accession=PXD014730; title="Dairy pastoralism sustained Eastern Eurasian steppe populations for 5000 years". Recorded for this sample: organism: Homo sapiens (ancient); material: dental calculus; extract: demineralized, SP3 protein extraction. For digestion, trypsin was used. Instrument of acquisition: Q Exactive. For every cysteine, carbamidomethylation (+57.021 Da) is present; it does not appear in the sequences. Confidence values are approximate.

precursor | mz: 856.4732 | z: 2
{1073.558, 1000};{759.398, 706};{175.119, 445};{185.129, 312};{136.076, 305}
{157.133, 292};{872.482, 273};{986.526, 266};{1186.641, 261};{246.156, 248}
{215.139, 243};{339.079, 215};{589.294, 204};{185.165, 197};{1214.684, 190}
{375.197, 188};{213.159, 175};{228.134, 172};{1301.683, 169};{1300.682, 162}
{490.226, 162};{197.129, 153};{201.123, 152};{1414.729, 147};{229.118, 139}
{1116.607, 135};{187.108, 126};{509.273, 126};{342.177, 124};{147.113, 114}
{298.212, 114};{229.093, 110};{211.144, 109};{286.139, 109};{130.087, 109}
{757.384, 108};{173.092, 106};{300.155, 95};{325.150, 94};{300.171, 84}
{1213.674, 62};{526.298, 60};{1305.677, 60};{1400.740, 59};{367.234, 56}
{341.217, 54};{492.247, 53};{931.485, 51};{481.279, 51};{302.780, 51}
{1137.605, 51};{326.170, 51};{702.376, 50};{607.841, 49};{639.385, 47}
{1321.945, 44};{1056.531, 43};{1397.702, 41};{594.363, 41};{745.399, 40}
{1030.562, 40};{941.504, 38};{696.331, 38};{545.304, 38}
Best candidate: ALLNNLSNLGLVDEAR
Match probability: 99%
Modified residues: none | Calculated monoisotopic mass: 1710.9264 Da | Share of listed intensity explained: 66% | Observed mass: 1710.932 Da | Stretches of unproven order: A1-L2
Ion assignments: y10 1073.558 | y7 759.398 | y1 175.119 | b2 185.129 | a2 157.133 | y8 872.482 | y9 986.526 | y11 1186.641 | y2 246.156 | y5 589.294 | int LV-CO 185.165 | y3 375.197 | int LV 213.159 | int LN 228.134 | y12 isotope 1301.683 | y12 1300.682 | y4 490.226 | int LS 201.123 | y13 1414.729 | b5-NH3 509.273 | int LNN 342.177 | b3 298.212 | int NN 229.093 | b5 526.298 | int LLN 341.217 | y6 702.376 | b6 639.385 | y10-NH3 1056.531 | y13-NH3 1397.702